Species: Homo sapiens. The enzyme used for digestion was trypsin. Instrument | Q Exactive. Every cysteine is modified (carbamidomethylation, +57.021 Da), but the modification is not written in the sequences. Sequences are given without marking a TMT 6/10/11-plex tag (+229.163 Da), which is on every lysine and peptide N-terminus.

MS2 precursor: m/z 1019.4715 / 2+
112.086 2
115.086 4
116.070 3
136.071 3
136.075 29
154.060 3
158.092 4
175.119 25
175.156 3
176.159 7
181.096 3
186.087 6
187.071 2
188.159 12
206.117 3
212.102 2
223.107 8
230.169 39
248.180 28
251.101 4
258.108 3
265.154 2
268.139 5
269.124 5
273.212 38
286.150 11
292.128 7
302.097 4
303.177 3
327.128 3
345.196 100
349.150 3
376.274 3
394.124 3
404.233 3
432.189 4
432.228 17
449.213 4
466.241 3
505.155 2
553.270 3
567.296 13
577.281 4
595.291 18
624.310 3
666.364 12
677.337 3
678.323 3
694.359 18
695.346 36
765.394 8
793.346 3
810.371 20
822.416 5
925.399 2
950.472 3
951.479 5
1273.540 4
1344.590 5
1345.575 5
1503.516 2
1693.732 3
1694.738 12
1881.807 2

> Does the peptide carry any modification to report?
Yes. To be listed: deamidation on N1.

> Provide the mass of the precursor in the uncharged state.
By the relation M = (m/z − 1.00728) × 2, M is 2036.928 Da.

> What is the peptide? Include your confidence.
N(deam)SYVAGQYDDAASYQR
Probability: 0.99

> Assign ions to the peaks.
ion	m/z
immonium R-NH3	112.086
immonium Y	136.075
y1-NH3	158.092
y1	175.119
internal GQ	186.087
internal DA	187.071
internal SY-CO	223.107
whole tag	230.169
internal SY	251.101
internal DAA	258.108
y2-NH3	286.150
internal QY	292.128
internal DDA	302.097
y2	303.177
b1	345.196
internal GQY	349.150
internal YDD	394.124
a2	404.233
b2	432.228
y3-NH3	449.213
y3	466.241
y4	553.270
a3	567.296
b3-H2O	577.281
b3	595.291
y5	624.310
a4	666.364
b4-NH3	677.337
y6-NH3	678.323
b4	694.359
y6	695.346
b5	765.394
y7-NH3	793.346
y7	810.371
b6	822.416
y8	925.399
b7	950.472
y11	1273.540
y15	1693.732

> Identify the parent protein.
Glucose-6-phosphate 1-dehydrogenase (G6PD, P11413), residues 105 to 120.

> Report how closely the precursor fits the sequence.
Against the calculated m/z of 1019.4712, the error is +0.3 ppm.

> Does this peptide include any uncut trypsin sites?
There are none.

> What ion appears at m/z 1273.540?
Ion y11 is the peak at m/z 1273.540: the last 11 residues (GQYDDAASYQR), charge 1+.